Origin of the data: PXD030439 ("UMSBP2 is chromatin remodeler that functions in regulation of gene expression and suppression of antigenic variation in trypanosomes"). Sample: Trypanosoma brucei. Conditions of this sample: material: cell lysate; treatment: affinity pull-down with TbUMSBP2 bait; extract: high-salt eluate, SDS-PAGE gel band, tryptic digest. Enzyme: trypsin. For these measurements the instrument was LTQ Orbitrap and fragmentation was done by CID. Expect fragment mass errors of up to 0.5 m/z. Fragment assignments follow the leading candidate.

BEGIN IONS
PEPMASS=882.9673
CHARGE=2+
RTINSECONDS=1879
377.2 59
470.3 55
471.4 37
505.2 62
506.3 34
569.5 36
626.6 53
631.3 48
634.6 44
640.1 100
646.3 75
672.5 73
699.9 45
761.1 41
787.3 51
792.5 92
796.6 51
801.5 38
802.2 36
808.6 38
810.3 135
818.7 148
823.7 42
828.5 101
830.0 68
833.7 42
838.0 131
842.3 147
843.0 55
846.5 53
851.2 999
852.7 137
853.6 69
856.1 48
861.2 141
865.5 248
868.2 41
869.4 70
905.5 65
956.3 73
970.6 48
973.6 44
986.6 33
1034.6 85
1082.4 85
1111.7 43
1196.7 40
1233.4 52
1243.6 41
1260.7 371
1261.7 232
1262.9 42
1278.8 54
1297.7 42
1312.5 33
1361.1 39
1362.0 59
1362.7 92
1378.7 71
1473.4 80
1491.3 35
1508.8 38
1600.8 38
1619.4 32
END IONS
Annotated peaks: 634.6: y5; 792.5: y7; 905.5: y8; 1034.6: y9; 1260.7: y11; 1508.8: y13; 505.2: b4; 973.6: b8; 1278.8: b11; 640.1: b11²⁺; 470.3: y4-NH3; 1243.6: y11-NH3; 842.3: b7-H2O; 1600.8: b14-H2O; 1261.7: y11 iso1
Assignment: KQFTPEEISAM[+15.9949]VLQK
Confidence: 99%
Runners-up: n/a
Modified residues: oxidation on M11
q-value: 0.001
From protein: Glucose-regulated protein 78, putative (Tb11.02.5450, Q384Q5)